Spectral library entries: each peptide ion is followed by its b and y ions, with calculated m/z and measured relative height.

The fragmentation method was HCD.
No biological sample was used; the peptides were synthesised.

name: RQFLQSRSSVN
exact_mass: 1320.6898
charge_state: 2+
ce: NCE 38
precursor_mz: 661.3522
peakList:
  - [133.061, 73, "y1"]
  - [232.129, 24, "y2"]
  - [285.167, 30, "b2"]
  - [319.161, 4, "y3"]
  - [380.709, 4, "b6²⁺"]
  - [406.193, 4, "y4"]
  - [432.235, 36, "b3"]
  - [458.759, 81, "b7²⁺"]
  - [502.275, 22, "b8²⁺"]
  - [519.272, 10, "y9²⁺"]
  - [545.319, 81, "b4"]
  - [545.791, 74, "b9²⁺"]
  - [562.294, 5, "y5"]
  - [595.325, 91, "b10²⁺"]
  - [649.326, 21, "y6"]
  - [673.378, 100, "b5"]
  - [760.410, 33, "b6"]
  - [890.469, 22, "y8"]
  - [1037.537, 44, "y9"]
  - [1165.596, 38, "y10"]

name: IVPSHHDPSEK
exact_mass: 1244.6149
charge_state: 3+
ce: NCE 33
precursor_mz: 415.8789
peakList:
  - [147.113, 35, "y1"]
  - [213.160, 13, "b2"]
  - [276.155, 12, "y2"]
  - [425.196, 10, "y7²⁺"]
  - [442.225, 12, "b8²⁺"]
  - [460.240, 100, "y4"]
  - [468.712, 11, "y8²⁺"]
  - [517.239, 35, "y9²⁺"]
  - [712.326, 15, "y6"]

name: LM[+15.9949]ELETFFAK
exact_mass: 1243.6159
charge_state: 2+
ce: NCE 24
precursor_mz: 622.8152
peakList:
  - [147.113, 14, "y1"]
  - [218.150, 7, "y2"]
  - [261.127, 36, "b2"]
  - [365.218, 4, "y3"]
  - [390.169, 17, "b3"]
  - [503.253, 5, "b4"]
  - [566.273, 21, "y9²⁺"]
  - [742.377, 24, "y6"]
  - [855.461, 29, "y7"]
  - [984.504, 100, "y8"]

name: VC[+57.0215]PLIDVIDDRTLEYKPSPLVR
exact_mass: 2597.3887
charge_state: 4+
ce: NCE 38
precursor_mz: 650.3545
peakList:
  - [175.119, 52, "y1"]
  - [260.106, 49, "b2"]
  - [484.324, 21, "y4"]
  - [571.356, 9, "y5"]
  - [583.327, 10, "b5"]
  - [601.332, 7, "y15³⁺"]
  - [668.409, 100, "y6"]
  - [698.354, 9, "b6"]
  - [729.925, 21, "y12²⁺"]
  - [787.438, 54, "y13²⁺"]
  - [844.952, 11, "y14²⁺"]
  - [901.494, 41, "y15²⁺"]
  - [951.028, 26, "y16²⁺"]
  - [1008.542, 58, "y17²⁺"]
  - [1065.084, 52, "y18²⁺"]
  - [1121.626, 23, "y19²⁺"]

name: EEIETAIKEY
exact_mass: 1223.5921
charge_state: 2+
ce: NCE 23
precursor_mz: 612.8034
peakList:
  - [182.081, 46, "y1"]
  - [259.092, 71, "b2"]
  - [311.124, 17, "y2"]
  - [362.697, 1, "y6²⁺"]
  - [372.177, 21, "b3"]
  - [427.219, 5, "y7²⁺"]
  - [439.219, 100, "y3"]
  - [457.745, 1, "b8²⁺"]
  - [483.761, 23, "y8²⁺"]
  - [501.219, 13, "b4"]
  - [522.266, 10, "b9²⁺"]
  - [548.282, 1, "y9²⁺"]
  - [552.303, 44, "y4"]
  - [602.267, 6, "b5"]
  - [623.340, 56, "y5"]
  - [673.304, 18, "b6"]
  - [724.388, 88, "y6"]
  - [786.388, 16, "b7"]
  - [853.430, 75, "y7"]
  - [914.483, 4, "b8"]
  - [966.514, 45, "y8"]
  - [1043.526, 21, "b9"]
  - [1095.557, 2, "y9"]

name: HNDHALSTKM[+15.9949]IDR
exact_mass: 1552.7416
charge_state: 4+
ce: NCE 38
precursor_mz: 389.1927
peakList:
  - [175.119, 84, "y1"]
  - [252.109, 29, "b2"]
  - [252.601, 100, "b4²⁺"]
  - [288.120, 52, "b5²⁺"]
  - [290.146, 39, "y2"]
  - [339.684, 6, "y5²⁺"]
  - [344.662, 10, "b6²⁺"]
  - [367.136, 58, "b3"]
  - [388.178, 6, "b7²⁺"]
  - [390.208, 3, "y6²⁺"]
  - [403.230, 60, "y3"]
  - [433.724, 4, "y7²⁺"]
  - [490.266, 1, "y8²⁺"]
  - [504.195, 43, "b4"]
  - [550.265, 16, "y4"]
  - [575.232, 30, "b5"]
  - [678.360, 4, "y5"]
  - [688.316, 6, "b6"]
  - [775.348, 1, "b7"]
  - [779.408, 1, "y6"]
  - [866.440, 2, "y7"]

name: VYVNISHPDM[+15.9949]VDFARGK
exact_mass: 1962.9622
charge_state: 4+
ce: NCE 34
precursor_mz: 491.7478
peakList:
  - [147.113, 26, "y1"]
  - [204.134, 5, "y2"]
  - [216.140, 3, "y4²⁺"]
  - [263.139, 84, "b2"]
  - [289.674, 20, "y5²⁺"]
  - [347.188, 5, "y6²⁺"]
  - [407.216, 4, "b7²⁺"]
  - [431.272, 22, "y4"]
  - [470.239, 12, "y8²⁺"]
  - [534.928, 4, "y14³⁺"]
  - [567.951, 4, "y15³⁺"]
  - [576.279, 68, "y10²⁺"]
  - [578.341, 81, "y5"]
  - [622.305, 3, "y16³⁺"]
  - [636.308, 8, "b11²⁺"]
  - [644.809, 34, "y11²⁺"]
  - [688.325, 58, "y12²⁺"]
  - [693.368, 55, "y6"]
  - [744.867, 49, "y13²⁺"]
  - [792.436, 18, "y7"]
  - [801.888, 100, "y14²⁺"]
  - [802.874, 25, "b14²⁺"]
  - [851.422, 14, "y15²⁺"]
  - [939.472, 10, "y8"]
  - [1054.499, 5, "y9"]
  - [1151.551, 79, "y10"]
  - [1375.642, 5, "y12"]

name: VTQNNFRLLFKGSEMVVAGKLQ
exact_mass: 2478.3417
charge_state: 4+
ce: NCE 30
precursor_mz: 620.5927
peakList:
  - [147.076, 25, "y1"]
  - [201.123, 28, "b2"]
  - [258.661, 3, "y5²⁺"]
  - [260.160, 24, "y2"]
  - [308.195, 12, "y6²⁺"]
  - [388.255, 9, "y3"]
  - [443.225, 2, "b4"]
  - [445.277, 61, "y4"]
  - [487.264, 2, "b8²⁺"]
  - [516.314, 100, "y5"]
  - [545.626, 2, "b14³⁺"]
  - [557.268, 2, "b5"]
  - [589.307, 4, "b15³⁺"]
  - [615.382, 74, "y6"]
  - [623.845, 2, "y12²⁺"]
  - [681.388, 2, "b11²⁺"]
  - [714.451, 17, "y7"]
  - [717.730, 11, "y19³⁺"]
  - [753.415, 3, "b13²⁺"]
  - [753.921, 2, "y14²⁺"]
  - [760.416, 42, "y20³⁺"]
  - [794.098, 44, "y21³⁺"]
  - [817.936, 19, "b14²⁺"]
  - [860.437, 6, "b7"]
  - [883.456, 28, "b15²⁺"]
  - [932.991, 16, "b16²⁺"]
  - [973.521, 5, "b8"]
  - [974.534, 4, "y9"]
  - [1061.566, 5, "y10"]
  - [1086.605, 13, "b9"]
  - [1118.587, 7, "y11"]
  - [1233.674, 15, "b10"]

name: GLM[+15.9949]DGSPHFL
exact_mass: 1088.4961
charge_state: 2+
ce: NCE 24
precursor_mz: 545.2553
peakList:
  - [132.102, 2, "y1"]
  - [171.113, 13, "b2"]
  - [279.170, 5, "y2"]
  - [318.148, 14, "b3"]
  - [406.174, 2, "b8²⁺"]
  - [416.229, 4, "y3"]
  - [433.175, 6, "b4"]
  - [460.203, 100, "y8²⁺"]
  - [479.708, 3, "b9²⁺"]
  - [490.197, 3, "b5"]
  - [513.282, 25, "y4"]
  - [516.745, 7, "y9²⁺"]
  - [577.229, 5, "b6"]
  - [600.314, 6, "y5"]
  - [657.336, 16, "y6"]
  - [772.362, 44, "y7"]
  - [811.340, 2, "b8"]
  - [919.398, 28, "y8"]